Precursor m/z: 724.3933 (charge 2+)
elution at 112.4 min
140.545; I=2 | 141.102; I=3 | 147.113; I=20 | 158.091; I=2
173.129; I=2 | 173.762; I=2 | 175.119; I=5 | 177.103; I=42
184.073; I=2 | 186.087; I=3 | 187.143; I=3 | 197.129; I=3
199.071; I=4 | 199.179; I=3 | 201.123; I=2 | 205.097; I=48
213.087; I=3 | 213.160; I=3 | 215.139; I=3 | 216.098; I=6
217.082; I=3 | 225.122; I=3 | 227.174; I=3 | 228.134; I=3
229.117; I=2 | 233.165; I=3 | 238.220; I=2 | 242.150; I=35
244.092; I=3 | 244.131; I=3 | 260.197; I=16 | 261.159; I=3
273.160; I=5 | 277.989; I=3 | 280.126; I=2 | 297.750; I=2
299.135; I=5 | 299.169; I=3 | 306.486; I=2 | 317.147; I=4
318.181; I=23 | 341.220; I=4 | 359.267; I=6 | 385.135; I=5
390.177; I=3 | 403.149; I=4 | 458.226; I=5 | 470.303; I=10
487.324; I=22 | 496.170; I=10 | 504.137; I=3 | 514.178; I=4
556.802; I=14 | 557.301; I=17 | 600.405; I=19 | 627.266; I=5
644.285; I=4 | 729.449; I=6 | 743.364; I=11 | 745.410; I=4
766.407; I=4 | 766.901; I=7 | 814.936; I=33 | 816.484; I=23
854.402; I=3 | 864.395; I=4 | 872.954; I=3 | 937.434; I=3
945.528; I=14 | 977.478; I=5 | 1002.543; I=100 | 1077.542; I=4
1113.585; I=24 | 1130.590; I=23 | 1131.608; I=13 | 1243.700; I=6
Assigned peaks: 147.113 [y1+]; 158.091 [internal-QG-CO]; 177.103 [a2+]; 186.087 [internal-QG]; 199.071 [internal-ES-H2O]; 205.097 [b2+]; 213.160 [internal-VL]; 217.082 [internal-ES]; 228.134 [internal-QV]; 233.165 [internal-FL-CO]; 242.150 [internal-LQ]; 260.197 [y2+]; 261.159 [internal-FL]; 299.169 [internal-LQG]; 318.181 [b3+]; 341.220 [internal-IQV]; 359.267 [y3+]; 403.149 [internal-GESE]; 458.226 [internal-SEIQ]; 470.303 [y4-NH3+]; 487.324 [y4+]; 556.802 [y10-H2O++]; 557.301 [y10-NH3++]; 600.405 [y5+]; 729.449 [y6+]; 816.484 [y7+]; 945.528 [y8+]; 1002.543 [y9+]; 1113.585 [y10-NH3+]; 1130.590 [y10+]; 1243.700 [y11+]
Top hit: GFLQGESEIQVLK (99%)
Monoisotopic mass: 1446.7718 Da
Precursor error: +0.1 ppm
Share of listed intensity explained: 71%
Source protein: ABC transporter ATP-binding protein (B9G79_16610, A0A1Z3NC70)
Protein's organism: Bdellovibrio bacteriovorus
Neutral mass: 1446.772 Da

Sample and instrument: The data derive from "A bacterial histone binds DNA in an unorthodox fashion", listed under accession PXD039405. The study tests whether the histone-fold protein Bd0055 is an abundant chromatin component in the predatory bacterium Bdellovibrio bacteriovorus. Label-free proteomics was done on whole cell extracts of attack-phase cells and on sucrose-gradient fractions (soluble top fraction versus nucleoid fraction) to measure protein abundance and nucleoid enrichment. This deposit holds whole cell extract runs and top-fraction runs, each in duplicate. Experimental condition: organism: Bdellovibrio bacteriovorus; material: cells; extract: whole cell extract; method: Q Exactive, HCD, 120 min gradient. The protein sample was treated with trypsin for digestion. The fragments were produced by HCD.